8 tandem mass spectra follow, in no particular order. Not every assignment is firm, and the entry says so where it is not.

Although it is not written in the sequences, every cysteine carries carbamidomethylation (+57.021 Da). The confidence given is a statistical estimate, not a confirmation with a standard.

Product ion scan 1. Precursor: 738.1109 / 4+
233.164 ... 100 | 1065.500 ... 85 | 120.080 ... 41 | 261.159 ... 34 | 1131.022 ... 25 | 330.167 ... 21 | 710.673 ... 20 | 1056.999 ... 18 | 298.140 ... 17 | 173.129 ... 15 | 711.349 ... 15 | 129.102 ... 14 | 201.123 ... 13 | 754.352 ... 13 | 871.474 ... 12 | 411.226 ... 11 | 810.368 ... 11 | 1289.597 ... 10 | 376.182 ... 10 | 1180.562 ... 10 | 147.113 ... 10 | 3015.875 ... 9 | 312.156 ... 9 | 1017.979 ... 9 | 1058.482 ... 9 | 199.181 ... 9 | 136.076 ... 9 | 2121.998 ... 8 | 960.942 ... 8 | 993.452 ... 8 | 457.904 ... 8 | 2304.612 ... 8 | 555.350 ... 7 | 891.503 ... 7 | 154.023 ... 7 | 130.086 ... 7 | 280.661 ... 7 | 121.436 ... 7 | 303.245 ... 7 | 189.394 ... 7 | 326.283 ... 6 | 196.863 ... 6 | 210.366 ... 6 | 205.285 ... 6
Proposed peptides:
1) FILDTVMPLMLRCYKEEVGYDNDK | 0.90
Calculated mass: 2948.4122 Da; Species: Trichoplusia ni
Peak assignments:
- y1, 147.113
- y3, 376.182
- y7, 810.368
- y17++, 1065.500
- y17+++, 710.673
- y18++, 1131.022
- y18+++, 754.352
- y19++, 1180.562
- b2, 261.159
- y1-H2O, 129.102
- y1-NH3, 130.086
- y17-NH3++, 1056.999
- a2, 233.164
- internal-TV-CO, 173.129
- internal-TV, 201.123
- internal-LDT-H2O, 312.156
- internal-LDT, 330.167
- Imm-F, 120.080
- Imm-Y, 136.076

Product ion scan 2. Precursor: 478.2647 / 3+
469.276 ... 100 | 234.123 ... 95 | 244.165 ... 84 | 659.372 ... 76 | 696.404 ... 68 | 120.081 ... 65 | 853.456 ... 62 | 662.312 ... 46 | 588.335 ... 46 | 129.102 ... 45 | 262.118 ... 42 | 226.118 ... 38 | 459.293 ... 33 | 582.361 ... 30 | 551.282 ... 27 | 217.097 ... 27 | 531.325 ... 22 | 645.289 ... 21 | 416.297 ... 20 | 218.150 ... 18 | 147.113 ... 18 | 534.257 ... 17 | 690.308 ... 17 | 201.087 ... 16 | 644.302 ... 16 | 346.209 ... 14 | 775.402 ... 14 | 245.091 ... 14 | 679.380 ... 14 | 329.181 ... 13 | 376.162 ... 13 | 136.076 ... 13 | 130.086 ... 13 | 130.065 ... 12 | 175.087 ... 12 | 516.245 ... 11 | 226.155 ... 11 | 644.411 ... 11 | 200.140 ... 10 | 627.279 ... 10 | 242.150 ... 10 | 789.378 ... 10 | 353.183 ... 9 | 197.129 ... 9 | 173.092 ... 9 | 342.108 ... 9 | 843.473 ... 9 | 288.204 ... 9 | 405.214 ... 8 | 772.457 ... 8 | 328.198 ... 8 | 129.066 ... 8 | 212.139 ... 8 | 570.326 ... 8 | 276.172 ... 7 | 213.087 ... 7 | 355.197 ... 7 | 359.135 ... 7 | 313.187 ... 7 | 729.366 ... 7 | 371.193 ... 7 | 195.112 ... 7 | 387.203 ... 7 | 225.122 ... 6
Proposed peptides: no confident match

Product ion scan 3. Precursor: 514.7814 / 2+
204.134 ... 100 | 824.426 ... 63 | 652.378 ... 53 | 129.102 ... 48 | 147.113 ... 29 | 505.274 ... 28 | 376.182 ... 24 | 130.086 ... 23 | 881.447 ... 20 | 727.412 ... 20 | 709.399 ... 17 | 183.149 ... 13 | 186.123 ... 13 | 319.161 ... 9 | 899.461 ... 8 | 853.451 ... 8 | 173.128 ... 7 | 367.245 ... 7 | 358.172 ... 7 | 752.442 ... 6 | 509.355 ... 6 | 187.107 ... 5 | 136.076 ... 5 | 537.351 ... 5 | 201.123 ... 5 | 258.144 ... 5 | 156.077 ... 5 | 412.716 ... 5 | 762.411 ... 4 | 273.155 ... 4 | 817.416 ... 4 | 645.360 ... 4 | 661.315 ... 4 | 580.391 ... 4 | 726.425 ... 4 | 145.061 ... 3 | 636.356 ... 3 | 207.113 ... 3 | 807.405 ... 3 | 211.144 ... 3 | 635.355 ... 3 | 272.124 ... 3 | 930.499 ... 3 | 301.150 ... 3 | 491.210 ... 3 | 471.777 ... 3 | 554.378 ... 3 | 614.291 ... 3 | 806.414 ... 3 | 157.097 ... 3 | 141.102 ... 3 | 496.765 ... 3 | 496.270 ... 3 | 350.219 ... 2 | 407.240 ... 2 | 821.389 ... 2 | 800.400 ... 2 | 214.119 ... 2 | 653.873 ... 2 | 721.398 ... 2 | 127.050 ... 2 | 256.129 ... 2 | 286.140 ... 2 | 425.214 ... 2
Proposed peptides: unassigned

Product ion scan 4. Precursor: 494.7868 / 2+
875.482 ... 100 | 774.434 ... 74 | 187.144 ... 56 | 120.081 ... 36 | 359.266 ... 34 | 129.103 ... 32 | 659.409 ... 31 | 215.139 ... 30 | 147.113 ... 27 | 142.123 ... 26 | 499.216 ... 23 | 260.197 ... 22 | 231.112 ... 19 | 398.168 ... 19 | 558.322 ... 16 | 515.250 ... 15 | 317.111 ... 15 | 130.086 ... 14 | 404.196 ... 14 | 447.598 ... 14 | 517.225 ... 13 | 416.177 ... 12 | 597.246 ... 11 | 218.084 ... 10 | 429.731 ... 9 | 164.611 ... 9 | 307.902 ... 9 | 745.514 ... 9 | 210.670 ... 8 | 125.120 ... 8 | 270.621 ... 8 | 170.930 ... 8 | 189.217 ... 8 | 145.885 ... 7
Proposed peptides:
1) ITDNSVVIK | 0.95
Calculated mass: 987.5601 Da; Species: Trichoplusia ni
Peak assignments:
- y1, 147.113
- y2, 260.197
- y3, 359.266
- y6, 659.409
- y7, 774.434
- y8, 875.482
- b2, 215.139
- y1-H2O, 129.103
- y1-NH3, 130.086
- y8-NH3++, 429.731
- a2, 187.144
- internal-DNS, 317.111
- internal-DNSV, 416.177

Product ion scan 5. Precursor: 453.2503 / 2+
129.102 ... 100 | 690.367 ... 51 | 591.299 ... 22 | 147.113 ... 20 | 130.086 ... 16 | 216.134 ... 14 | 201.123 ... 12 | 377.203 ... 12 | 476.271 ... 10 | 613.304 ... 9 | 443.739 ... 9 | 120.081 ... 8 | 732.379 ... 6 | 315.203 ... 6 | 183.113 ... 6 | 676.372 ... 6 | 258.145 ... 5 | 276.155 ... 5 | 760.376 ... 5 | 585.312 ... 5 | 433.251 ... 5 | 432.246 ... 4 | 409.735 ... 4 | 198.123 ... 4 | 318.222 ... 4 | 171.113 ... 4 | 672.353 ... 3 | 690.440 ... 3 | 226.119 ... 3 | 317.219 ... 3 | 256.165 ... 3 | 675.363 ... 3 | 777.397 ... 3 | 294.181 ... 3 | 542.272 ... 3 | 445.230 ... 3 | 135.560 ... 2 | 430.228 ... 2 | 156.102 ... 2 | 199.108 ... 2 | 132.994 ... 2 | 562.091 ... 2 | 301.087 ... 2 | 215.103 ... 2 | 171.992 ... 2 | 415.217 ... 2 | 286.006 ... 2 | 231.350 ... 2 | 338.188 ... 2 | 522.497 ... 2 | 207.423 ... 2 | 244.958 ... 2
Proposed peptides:
1) SKVDVTEK | 0.99
Calculated mass: 904.4866 Da; Species: Trichoplusia ni
Peak assignments:
- y1, 147.113
- y2, 276.155
- y3, 377.203
- y4, 476.271
- y5, 591.299
- y6, 690.367
- y7++, 409.735
- b2, 216.134
- b3, 315.203
- b4, 430.228
- y1-H2O, 129.102
- y1-NH3, 130.086
- y2-H2O, 258.145
- y6-H2O, 672.353
- b2-H2O, 198.123
- b2-NH3, 199.108
- internal-VT-H2O, 183.113
- internal-VT, 201.123
- internal-VD, 215.103
- internal-VDVT, 415.217

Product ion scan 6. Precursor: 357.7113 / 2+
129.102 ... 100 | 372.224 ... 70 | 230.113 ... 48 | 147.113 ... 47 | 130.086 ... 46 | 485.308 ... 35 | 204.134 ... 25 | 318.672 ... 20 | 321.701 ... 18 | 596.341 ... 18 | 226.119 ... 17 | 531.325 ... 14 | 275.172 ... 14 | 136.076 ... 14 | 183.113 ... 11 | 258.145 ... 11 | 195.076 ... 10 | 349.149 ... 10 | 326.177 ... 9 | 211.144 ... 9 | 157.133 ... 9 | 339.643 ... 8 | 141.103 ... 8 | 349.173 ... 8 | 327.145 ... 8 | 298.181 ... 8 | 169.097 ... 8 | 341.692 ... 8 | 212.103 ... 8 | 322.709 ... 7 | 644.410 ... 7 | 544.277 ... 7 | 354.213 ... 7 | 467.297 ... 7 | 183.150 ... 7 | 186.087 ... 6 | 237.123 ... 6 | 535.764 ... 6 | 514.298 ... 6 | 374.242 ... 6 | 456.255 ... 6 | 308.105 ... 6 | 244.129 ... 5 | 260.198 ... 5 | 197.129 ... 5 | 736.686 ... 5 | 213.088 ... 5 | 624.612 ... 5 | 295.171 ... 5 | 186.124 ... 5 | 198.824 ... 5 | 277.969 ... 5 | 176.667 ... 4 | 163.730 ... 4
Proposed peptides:
1) TQLPAGK | 0.90
Calculated mass: 713.4072 Da; Species: Trichoplusia ni
Peak assignments:
- y1, 147.113
- y2, 204.134
- y3, 275.172
- y4, 372.224
- y5, 485.308
- b2, 230.113
- y1-H2O, 129.102
- y1-NH3, 130.086
- y2-H2O, 186.124
- y3-NH3, 258.145
- y4-H2O, 354.213
- y6-NH3, 596.341
- b2-H2O, 212.103
- b2-NH3, 213.088
- internal-PA-CO, 141.103
- internal-PA, 169.097
- internal-LP-CO, 183.150
- internal-LP, 211.144
- internal-PAG, 226.119

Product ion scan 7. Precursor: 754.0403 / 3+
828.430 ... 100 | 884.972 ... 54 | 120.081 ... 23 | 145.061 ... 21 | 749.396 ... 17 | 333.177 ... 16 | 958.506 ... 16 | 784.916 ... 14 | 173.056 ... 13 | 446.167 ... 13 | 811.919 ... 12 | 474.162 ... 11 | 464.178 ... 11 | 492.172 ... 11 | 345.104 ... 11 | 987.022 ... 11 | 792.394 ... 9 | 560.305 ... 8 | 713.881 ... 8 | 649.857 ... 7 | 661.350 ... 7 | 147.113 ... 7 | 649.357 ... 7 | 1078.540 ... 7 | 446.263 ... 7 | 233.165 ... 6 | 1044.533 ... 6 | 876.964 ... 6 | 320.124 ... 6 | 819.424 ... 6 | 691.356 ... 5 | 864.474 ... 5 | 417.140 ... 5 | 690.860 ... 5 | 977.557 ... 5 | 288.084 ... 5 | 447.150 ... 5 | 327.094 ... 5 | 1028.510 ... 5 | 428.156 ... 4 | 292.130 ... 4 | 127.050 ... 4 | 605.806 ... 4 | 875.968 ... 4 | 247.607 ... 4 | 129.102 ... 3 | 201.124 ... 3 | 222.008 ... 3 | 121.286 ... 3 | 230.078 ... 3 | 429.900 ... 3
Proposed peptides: unidentified

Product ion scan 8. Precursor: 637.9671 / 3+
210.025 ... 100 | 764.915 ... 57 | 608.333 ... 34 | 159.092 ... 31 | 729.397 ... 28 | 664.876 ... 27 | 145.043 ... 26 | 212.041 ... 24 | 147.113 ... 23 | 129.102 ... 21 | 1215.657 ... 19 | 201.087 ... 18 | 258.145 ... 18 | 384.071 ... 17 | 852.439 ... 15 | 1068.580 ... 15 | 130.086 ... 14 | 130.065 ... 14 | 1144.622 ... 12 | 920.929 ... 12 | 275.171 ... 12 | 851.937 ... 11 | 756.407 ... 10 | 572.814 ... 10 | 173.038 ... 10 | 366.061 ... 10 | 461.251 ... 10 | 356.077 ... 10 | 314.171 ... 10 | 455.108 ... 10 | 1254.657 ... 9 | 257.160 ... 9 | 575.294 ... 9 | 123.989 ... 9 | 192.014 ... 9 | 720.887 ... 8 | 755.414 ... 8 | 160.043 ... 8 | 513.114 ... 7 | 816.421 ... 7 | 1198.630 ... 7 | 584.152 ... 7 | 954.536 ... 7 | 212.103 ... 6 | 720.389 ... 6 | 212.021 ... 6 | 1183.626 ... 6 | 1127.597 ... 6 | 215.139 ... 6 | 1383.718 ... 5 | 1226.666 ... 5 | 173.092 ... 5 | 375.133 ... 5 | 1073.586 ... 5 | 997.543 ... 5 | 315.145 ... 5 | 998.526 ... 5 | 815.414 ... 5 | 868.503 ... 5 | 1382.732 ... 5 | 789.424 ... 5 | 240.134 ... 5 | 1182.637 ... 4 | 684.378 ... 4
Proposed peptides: no confident match

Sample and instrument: The sample comes from Trichoplusia ni. The digestion used trypsin. For these measurements the instrument was Orbitrap Exploris 480 and fragmentation was done by HCD.